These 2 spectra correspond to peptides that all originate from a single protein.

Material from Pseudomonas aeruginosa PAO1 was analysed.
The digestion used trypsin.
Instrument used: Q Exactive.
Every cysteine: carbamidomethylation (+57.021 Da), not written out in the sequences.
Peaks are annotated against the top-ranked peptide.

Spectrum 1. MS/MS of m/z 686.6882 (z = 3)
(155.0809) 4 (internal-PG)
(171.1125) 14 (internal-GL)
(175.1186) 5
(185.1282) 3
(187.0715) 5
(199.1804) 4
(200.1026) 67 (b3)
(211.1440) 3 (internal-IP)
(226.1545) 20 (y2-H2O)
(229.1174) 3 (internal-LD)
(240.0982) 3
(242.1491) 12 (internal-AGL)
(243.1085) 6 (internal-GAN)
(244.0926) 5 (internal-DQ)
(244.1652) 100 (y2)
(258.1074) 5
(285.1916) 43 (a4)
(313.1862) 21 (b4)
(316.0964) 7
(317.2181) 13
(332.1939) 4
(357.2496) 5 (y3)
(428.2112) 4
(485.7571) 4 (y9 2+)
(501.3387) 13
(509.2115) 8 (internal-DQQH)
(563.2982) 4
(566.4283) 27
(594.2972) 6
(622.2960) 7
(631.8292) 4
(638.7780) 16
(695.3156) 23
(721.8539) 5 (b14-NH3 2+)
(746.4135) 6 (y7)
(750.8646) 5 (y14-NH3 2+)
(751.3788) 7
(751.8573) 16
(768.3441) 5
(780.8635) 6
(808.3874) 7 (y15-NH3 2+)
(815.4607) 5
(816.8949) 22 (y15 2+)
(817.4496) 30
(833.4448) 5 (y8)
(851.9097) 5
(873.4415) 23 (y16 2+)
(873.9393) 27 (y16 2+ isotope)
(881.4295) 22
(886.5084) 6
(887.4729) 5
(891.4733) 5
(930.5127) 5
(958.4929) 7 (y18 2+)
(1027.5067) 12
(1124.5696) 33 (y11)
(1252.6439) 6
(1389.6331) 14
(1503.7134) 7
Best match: AAGLLDQQHPGHSFGANIPK
How sure: 99%

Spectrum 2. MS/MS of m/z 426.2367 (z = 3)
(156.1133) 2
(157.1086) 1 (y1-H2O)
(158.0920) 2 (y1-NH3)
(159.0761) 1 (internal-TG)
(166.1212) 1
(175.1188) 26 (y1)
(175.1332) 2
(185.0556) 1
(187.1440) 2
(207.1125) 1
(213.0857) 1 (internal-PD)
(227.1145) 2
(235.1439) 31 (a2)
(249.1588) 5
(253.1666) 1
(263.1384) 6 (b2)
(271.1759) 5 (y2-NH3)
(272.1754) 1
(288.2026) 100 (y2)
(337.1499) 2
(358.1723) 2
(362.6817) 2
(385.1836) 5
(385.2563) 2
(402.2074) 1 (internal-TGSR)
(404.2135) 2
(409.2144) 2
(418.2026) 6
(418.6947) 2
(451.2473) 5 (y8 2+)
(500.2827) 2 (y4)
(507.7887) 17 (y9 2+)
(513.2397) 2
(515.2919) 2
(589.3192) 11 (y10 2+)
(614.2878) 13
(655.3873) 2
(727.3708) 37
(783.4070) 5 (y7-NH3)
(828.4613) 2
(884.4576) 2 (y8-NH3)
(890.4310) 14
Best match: VYLTGSRPDIR
How sure: 99%

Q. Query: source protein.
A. Phosphomethylpyrimidine synthase (thiC, Q9HUJ2).

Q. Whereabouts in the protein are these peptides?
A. VYLTGSRPDIR (29-39), AAGLLDQQHPGHSFGANIPK (169-188).

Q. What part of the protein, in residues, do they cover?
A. The peptides cover 31 of the 627 residues, i.e. 5%.